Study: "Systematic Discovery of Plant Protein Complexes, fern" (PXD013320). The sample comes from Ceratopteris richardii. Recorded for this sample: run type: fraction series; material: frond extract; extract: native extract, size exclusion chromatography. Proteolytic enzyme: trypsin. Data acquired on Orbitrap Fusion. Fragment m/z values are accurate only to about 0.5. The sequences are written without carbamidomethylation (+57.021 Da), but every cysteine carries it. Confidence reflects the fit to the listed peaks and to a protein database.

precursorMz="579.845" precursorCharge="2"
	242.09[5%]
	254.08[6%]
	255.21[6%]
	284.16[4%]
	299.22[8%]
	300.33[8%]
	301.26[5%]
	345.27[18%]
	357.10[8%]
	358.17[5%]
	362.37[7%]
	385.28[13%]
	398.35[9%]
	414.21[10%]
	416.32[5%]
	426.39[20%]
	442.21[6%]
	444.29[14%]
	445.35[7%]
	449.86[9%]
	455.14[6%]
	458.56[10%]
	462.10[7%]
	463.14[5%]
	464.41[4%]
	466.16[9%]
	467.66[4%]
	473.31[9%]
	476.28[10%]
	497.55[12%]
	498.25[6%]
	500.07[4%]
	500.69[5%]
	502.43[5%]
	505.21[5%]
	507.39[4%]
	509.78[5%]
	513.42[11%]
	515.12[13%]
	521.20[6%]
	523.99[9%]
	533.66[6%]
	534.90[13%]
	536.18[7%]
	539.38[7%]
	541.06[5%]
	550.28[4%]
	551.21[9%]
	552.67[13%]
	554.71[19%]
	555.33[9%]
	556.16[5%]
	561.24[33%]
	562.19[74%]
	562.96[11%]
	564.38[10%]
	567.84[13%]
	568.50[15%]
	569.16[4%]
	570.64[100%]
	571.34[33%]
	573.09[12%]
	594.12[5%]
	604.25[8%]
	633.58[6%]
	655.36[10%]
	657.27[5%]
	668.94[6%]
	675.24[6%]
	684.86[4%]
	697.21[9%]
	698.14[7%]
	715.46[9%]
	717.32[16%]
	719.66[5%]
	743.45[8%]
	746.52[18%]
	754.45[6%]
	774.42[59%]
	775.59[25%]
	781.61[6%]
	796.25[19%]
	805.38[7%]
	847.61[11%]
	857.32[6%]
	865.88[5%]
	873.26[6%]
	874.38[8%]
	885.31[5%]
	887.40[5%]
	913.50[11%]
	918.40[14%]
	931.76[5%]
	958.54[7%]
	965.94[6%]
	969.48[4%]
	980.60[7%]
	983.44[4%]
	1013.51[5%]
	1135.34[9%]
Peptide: GTIIGTTAVVAR [99%]
Modified residues: none; Calculated monoisotopic mass: 1157.6768 Da; Intensity explained: 31%; Backbone bonds with an ion: 7 of 11; From protein: Uncharacterized protein (KP509_11G008300, A0A8T2TLW0); Neutral mass: 1157.675 Da
Fragment assignments: 345.27: y3 +VAR, 444.29: y4 +V, 515.12: y5 +A, 717.32: y7 +TT, 774.42: y8 +G, 887.40: y9 +I, 385.28: b4, 442.21: b5 +G, 715.46: b8 +TTA, 913.50: b10 +VV, 426.39: y4-H2O, 498.25: y5-NH3, 254.08: b3-H2O, 414.21: a5, 570.64: precursor-H2O++, 775.59: y8 13C